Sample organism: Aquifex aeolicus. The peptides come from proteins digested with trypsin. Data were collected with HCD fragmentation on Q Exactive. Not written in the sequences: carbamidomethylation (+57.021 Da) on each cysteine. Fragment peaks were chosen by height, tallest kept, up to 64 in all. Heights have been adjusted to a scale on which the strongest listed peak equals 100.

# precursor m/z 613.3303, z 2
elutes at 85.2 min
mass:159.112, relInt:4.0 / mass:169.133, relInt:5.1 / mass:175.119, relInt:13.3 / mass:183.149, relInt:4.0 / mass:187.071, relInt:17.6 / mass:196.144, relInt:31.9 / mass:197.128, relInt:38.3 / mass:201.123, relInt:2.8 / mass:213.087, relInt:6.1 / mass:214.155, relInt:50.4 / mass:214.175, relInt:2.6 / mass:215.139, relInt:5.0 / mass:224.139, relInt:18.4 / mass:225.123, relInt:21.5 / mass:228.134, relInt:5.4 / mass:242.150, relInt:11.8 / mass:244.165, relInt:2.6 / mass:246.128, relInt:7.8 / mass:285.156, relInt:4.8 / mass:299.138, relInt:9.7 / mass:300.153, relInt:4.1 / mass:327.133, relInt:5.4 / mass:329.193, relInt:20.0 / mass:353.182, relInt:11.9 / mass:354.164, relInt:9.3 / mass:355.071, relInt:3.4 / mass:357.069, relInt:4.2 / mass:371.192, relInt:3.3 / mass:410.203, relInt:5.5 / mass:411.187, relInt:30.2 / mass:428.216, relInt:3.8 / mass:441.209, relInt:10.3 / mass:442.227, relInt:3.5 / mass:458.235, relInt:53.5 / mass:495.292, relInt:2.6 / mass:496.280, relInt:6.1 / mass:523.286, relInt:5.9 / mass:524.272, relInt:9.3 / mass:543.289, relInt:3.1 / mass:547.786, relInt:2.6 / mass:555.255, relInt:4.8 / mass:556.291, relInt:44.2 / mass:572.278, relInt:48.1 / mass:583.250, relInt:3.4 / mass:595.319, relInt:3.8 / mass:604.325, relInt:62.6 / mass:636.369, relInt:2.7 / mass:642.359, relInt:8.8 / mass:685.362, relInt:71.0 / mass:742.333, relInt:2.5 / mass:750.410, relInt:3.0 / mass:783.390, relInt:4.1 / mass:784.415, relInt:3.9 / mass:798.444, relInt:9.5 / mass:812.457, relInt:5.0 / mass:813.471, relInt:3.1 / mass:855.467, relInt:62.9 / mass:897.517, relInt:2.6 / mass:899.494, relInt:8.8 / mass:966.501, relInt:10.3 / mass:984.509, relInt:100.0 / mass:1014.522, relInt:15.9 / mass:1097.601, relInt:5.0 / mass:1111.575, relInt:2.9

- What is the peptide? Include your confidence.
  QIEGLLNPGER
ID confidence: 99%

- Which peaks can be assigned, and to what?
  175.12,y1
187.07,internal EG
214.16,a2
224.14,b2-18
225.12,b2-17
228.13,internal LN
242.15,b2
300.15,internal IEG
353.18,b3-18
354.16,b3-17
371.19,b3
410.20,b4-18
411.19,b4-17
428.22,b4
441.21,y4-17
458.24,y4
523.29,b5-18
524.27,b5-17
555.26,y5-17
572.28,y5
604.33,precursor-18(2+)
636.37,b6-18
685.36,y6
750.41,b7-18
798.44,y7
855.47,y8
966.50,y9-18
984.51,y9
1097.60,y10

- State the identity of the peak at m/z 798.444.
  For m/z 798.444, the assignment is y7: the last 7 residues (LLNPGER), charge 1+.